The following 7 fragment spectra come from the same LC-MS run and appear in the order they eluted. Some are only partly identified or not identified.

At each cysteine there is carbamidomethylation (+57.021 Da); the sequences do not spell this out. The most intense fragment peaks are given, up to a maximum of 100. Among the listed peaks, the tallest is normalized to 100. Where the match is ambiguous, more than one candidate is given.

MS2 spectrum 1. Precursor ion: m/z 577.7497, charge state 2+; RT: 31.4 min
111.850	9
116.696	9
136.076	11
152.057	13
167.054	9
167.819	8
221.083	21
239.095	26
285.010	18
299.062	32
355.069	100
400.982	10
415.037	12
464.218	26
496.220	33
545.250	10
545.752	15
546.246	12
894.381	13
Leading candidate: YPM(+15.99)AGM(+15.99)TSHK (60%)
Fragment annotation: imm. Y at 136.08 | y9-CH4SO++ at 464.22 | y9++ at 496.22 | precursor-CH4SO++ at 545.75 | y8+ at 894.38

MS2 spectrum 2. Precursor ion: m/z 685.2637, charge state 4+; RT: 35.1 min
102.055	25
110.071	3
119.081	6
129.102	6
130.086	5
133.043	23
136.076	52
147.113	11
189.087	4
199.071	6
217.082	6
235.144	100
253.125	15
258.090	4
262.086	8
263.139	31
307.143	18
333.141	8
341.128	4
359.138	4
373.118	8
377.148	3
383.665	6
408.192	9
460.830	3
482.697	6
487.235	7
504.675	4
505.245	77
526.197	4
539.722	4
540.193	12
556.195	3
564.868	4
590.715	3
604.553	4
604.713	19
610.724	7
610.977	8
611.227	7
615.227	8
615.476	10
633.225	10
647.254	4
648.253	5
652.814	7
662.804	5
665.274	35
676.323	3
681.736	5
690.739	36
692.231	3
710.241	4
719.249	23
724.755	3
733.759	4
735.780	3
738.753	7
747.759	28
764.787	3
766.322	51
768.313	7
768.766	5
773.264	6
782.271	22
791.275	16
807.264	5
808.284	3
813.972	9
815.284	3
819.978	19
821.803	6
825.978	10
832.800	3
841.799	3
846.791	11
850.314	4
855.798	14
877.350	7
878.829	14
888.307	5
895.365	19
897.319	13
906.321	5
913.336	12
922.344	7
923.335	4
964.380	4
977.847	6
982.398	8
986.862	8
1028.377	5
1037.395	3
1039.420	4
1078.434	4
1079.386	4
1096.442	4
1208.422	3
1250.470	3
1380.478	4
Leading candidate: YVPCDHCHGSGAEGDGGSETCPTCK (99%)
Fragment annotation: imm. E at 102.06 | imm. H at 110.07 | y1-H2O+ at 129.10 | y1-NH3+ at 130.09 | imm. C(cam) at 133.04 | imm. Y at 136.08 | y1+ at 147.11 | int. SE-CO at 189.09 | int. SE-H2O at 199.07 | int. SE at 217.08 | a2+ at 235.14 | y4++ at 253.13 | int. PC at 258.09 | int. TC at 262.09 | b2+ at 263.14 | y2+ at 307.14 | y5++ at 333.14 | int. TCP-H2O at 341.13 | int. TCP at 359.14 | int. PCD at 373.12 | y6++ at 383.67 | y3+ at 408.19 | y8-H2O++ at 482.70 | y4-H2O+ at 487.24 | y4+ at 505.25 | b8-H2O++ at 526.20 | y10-H2O++ at 539.72 | b18+++ at 615.23 | y5-NH3+ at 648.25 | y5+ at 665.27 | b13++ at 735.78 | y6+ at 766.32 | int. PCDHCH at 807.26 | b15++ at 821.80 | y23+++ at 825.98 | b16++ at 850.31 | y7-H2O+ at 877.35 | b17++ at 878.83 | y7+ at 895.37 | b18-H2O++ at 913.34 | b18++ at 922.34 | y8-H2O+ at 964.38 | y8+ at 982.40 | b19++ at 986.86 | b20-H2O++ at 1028.38 | b20++ at 1037.40 | y9+ at 1039.42 | y10-H2O+ at 1078.43 | y10+ at 1096.44 | y12-H2O+ at 1250.47

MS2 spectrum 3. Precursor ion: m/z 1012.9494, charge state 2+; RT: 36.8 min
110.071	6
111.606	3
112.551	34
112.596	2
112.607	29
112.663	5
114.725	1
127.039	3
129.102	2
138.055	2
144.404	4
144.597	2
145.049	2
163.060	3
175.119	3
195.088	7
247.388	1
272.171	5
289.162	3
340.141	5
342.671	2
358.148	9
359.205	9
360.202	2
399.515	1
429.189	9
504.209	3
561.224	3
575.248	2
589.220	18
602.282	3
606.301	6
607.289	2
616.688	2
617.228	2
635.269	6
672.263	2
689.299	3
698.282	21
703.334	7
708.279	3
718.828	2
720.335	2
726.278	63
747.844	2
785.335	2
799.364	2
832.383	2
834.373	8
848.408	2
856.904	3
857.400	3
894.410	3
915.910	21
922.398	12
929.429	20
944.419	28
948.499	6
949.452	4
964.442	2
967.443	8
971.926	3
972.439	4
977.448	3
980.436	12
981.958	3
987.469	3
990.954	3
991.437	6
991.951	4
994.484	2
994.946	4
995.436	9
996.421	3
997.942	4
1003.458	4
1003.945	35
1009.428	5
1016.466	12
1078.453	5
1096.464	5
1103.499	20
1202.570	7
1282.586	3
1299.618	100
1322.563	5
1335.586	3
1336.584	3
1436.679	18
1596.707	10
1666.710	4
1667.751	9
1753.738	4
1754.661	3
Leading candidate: HGYACHPVSSPETNESPR (99%)
Fragment annotation: imm. H at 110.07 | y1+ at 175.12 | b2+ at 195.09 | y2+ at 272.17 | b3-H2O+ at 340.14 | b3+ at 358.15 | y3+ at 359.21 | b4+ at 429.19 | a5+ at 561.22 | b5+ at 589.22 | y5+ at 602.28 | a6+ at 698.28 | y6+ at 703.33 | b6+ at 726.28 | y7+ at 832.38 | y15++ at 834.37 | a8+ at 894.41 | y16++ at 915.91 | b8+ at 922.40 | y8+ at 929.43 | y17++ at 944.42 | precursor-H2O++ at 1003.95 | b9+ at 1009.43 | y9+ at 1016.47 | b10-H2O+ at 1078.45 | b10+ at 1096.46 | y10+ at 1103.50 | y11+ at 1202.57 | y12-NH3+ at 1282.59 | y12+ at 1299.62 | b12+ at 1322.56 | y13+ at 1436.68 | y14+ at 1596.71 | b15+ at 1666.71 | y15+ at 1667.75 | b16+ at 1753.74

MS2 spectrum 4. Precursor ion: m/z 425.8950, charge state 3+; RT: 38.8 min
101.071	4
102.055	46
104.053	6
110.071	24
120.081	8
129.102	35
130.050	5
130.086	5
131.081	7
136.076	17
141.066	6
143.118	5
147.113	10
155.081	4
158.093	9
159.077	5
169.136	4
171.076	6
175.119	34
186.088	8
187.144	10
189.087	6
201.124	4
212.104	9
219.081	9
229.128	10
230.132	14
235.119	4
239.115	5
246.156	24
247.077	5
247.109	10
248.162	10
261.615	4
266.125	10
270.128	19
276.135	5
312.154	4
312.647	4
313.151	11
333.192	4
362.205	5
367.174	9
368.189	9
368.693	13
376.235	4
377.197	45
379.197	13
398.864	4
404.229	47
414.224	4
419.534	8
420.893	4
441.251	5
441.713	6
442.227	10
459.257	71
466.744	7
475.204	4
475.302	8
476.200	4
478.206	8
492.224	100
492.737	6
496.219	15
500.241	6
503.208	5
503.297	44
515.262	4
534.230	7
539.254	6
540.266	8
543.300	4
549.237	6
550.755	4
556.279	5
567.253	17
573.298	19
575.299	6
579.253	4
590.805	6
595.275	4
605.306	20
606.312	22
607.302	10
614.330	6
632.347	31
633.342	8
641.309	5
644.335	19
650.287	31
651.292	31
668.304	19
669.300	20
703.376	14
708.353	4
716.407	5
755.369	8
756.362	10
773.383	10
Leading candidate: KGFAVEANPNTK (99%)
Fragment annotation: imm. E at 102.06 | imm. F at 120.08 | y1-H2O+ at 129.10 | y1-NH3+ at 130.09 | y1+ at 147.11 | b3-H2O++ at 158.09 | y4++ at 230.13 | y2+ at 248.16 | int. GFA at 276.14 | int. PNT at 313.15 | b3+ at 333.19 | y3+ at 362.21 | a4+ at 376.24 | b4+ at 404.23 | y4-H2O+ at 441.25 | y4-NH3+ at 442.23 | y4+ at 459.26 | a5+ at 475.30 | b5+ at 503.30 | y5-NH3+ at 556.28 | y5+ at 573.30 | b6-H2O+ at 614.33 | b6+ at 632.35 | y6+ at 644.34 | b7+ at 703.38 | y7-H2O+ at 755.37 | y7-NH3+ at 756.36 | y7+ at 773.38
Probable co-eluting peptide: AGHTEATIDMAR [z=3] - y1+ at 175.12 | y2+ at 246.16 | b3+ at 266.13 | b4+ at 367.17 | y3+ at 377.20 | y4+ at 492.22 | b5+ at 496.22 | b6+ at 567.25 | y5+ at 605.31 | b7+ at 668.30

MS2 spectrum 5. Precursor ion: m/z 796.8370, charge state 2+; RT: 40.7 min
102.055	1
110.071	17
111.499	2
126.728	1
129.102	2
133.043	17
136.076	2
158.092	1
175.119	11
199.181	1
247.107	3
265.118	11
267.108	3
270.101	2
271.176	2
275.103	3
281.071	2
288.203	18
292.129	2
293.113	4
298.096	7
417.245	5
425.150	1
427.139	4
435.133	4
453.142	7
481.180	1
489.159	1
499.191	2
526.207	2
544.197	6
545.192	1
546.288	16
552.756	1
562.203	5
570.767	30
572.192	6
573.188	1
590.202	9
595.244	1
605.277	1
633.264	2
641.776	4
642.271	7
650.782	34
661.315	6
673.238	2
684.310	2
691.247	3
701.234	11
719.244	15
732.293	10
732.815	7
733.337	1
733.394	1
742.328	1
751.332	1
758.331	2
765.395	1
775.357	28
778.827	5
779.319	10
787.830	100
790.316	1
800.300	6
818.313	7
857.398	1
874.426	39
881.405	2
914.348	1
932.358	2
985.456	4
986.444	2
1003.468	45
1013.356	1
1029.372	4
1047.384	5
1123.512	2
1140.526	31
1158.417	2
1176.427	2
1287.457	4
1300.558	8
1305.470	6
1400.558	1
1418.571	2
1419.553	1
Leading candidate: EYCHEVNDEELR (99%)
Fragment annotation: a1+ at 102.06 | imm. H at 110.07 | imm. C(cam) at 133.04 | imm. Y at 136.08 | y1-NH3+ at 158.09 | y1+ at 175.12 | a2+ at 265.12 | int. HE at 267.11 | int. CH-CO at 270.10 | y2-NH3+ at 271.18 | b2-H2O+ at 275.10 | y2+ at 288.20 | b2+ at 293.11 | int. CH at 298.10 | y3+ at 417.25 | a3+ at 425.15 | int. CHE at 427.14 | b3-H2O+ at 435.13 | b3+ at 453.14 | int. CHEV at 526.21 | y4+ at 546.29 | a4+ at 562.20 | y9++ at 570.77 | b4-H2O+ at 572.19 | b4+ at 590.20 | y10-H2O++ at 641.78 | y10-NH3++ at 642.27 | y10++ at 650.78 | y5+ at 661.32 | a5+ at 691.25 | b5-H2O+ at 701.23 | b5+ at 719.24 | y6-NH3+ at 758.33 | y6+ at 775.36 | precursor-H2O++ at 787.83 | a6+ at 790.32 | b6-H2O+ at 800.30 | b6+ at 818.31 | y7-NH3+ at 857.40 | y7+ at 874.43 | b7-H2O+ at 914.35 | b7+ at 932.36 | y8-H2O+ at 985.46 | y8-NH3+ at 986.44 | y8+ at 1003.47 | b8-H2O+ at 1029.37 | b8+ at 1047.38 | y9+ at 1140.53 | b9-H2O+ at 1158.42 | b9+ at 1176.43 | b10-H2O+ at 1287.46 | y10+ at 1300.56 | b10+ at 1305.47

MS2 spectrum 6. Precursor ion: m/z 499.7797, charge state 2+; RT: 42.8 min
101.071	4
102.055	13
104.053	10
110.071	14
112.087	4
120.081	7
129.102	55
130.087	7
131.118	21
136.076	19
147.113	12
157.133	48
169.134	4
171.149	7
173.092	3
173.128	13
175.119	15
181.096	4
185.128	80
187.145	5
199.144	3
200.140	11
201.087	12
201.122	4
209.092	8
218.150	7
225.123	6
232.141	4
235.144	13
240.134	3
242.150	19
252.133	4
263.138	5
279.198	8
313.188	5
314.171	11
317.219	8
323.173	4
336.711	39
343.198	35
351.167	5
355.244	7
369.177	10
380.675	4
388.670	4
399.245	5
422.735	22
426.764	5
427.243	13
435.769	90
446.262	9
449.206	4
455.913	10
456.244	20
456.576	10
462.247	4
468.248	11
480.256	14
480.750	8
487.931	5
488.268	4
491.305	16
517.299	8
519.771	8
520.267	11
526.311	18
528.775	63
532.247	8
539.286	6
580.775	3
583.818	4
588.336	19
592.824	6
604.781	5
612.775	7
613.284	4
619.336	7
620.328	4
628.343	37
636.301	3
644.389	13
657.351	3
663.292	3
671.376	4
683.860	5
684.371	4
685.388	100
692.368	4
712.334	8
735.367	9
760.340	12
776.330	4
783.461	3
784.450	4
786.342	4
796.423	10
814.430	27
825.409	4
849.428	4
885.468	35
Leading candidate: IAEPAAEVAK (99%)
Fragment annotation: imm. E at 102.06 | y1-H2O+ at 129.10 | y1-NH3+ at 130.09 | y1+ at 147.11 | a2+ at 157.13 | b2+ at 185.13 | y2-H2O+ at 200.14 | y2-NH3+ at 201.12 | y2+ at 218.15 | int. PAA at 240.13 | b3+ at 314.17 | y3+ at 317.22 | y7++ at 343.20 | int. AEPA at 369.18 | y4+ at 446.26 | int. PAAEV at 468.25 | y5+ at 517.30 | int. PAAEVA at 539.29 | y6+ at 588.34 | y7+ at 685.39 | y8-H2O+ at 796.42 | y8+ at 814.43 | y9+ at 885.47
Probable co-eluting peptide: NRGVVM(+15.99)NPVDHPMGGGEGR [z=4] - y1+ at 175.12 | y2+ at 232.14 | b4+ at 427.24 | b5+ at 526.31 | y6+ at 532.25 | y7+ at 663.29 | y8+ at 760.34

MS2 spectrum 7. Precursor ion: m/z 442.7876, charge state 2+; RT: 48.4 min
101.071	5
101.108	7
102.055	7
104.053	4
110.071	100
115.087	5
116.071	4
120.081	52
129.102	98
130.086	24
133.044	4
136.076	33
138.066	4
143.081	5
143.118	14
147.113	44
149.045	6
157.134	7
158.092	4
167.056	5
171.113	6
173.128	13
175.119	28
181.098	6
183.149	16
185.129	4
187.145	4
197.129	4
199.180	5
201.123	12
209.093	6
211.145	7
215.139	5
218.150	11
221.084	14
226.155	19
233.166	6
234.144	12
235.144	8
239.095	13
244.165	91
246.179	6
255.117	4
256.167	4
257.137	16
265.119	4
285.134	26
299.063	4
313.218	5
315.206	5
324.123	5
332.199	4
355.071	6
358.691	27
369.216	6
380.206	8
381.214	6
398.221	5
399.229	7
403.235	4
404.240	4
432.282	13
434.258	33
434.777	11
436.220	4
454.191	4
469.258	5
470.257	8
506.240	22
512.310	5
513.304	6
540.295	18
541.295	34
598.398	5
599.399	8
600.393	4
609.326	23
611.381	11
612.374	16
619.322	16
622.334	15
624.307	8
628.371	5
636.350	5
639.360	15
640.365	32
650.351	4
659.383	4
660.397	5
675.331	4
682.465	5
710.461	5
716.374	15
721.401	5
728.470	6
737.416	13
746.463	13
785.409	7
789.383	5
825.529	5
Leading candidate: RLELVVR (90%)
Fragment annotation: imm. E at 102.06 | y1-NH3+ at 158.09 | y1+ at 175.12 | b3+ at 399.23 | b4+ at 512.31 | b5+ at 611.38 | b6+ at 710.46 | y6+ at 728.47

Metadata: The peptides come from proteins digested with trypsin. Peptides were fragmented with HCD and the spectra were recorded on Orbitrap Exploris 480.